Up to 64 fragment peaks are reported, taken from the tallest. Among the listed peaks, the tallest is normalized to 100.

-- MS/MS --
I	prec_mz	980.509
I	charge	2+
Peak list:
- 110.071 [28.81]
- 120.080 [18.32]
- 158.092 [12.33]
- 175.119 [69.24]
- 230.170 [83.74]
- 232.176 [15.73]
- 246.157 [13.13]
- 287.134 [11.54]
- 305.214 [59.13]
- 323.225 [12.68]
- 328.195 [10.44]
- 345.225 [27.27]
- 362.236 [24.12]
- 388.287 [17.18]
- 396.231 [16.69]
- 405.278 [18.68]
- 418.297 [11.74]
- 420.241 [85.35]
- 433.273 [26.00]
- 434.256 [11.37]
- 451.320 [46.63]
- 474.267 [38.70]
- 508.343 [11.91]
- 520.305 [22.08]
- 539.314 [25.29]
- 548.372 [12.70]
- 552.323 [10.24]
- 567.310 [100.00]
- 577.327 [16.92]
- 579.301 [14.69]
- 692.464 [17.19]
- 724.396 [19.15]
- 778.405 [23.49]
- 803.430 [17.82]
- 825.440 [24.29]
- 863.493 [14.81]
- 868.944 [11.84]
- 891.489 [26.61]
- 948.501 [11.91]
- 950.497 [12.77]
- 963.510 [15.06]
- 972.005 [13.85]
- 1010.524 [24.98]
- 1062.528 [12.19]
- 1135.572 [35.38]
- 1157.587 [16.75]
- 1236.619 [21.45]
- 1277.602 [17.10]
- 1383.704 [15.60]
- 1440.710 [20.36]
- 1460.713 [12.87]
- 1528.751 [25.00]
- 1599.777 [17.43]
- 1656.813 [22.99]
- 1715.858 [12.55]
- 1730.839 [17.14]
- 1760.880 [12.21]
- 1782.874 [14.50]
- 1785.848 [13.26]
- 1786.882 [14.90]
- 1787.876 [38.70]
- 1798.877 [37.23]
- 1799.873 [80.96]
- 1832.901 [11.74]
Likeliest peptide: [+304.2071]-GASGFTGQFVTEEVAR 99%
Modifications: a TMTpro tag on the N-terminus | Elemental formula: C80[13C]7H135N21[15N]2O28 | Calculated monoisotopic mass: 1959.0022 Da | Intensity explained: 37% | Bond coverage: 12 of 15 | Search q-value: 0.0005 | Termini: one end was not made by the enzyme | Order not fixed by the main ion series: G7-Q8, V10-E12
Ion assignments: {"y1": 175.119, "y2": 246.157, "y3": 345.225, "y4": 474.267, "y7": 803.430, "y8": 950.497, "y10": 1135.572, "y11": 1236.619, "y12": 1383.704, "y13": 1440.710, "b1": 362.236, "b2": 433.273, "b3": 520.305, "b4": 577.327, "b5": 724.396, "b6": 825.440, "b8": 1010.524, "b9": 1157.587, "y1-NH3": 158.092, "y3-NH3": 328.195, "a2": 405.278, "precursor-NH3++": 972.005, "int TGQ": 287.134, "imm(F)": 120.080, "whole tag": 305.214}

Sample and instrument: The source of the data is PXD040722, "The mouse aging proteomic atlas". Organism(s): Mus musculus. Recorded for this sample: strain: C57BL/6J; genotype: wild type; mixed in run: ages 6, 15, 24 and 30 months. Peptides were generated by digestion with trypsin. Instrument for these spectra: Orbitrap Fusion Lumos.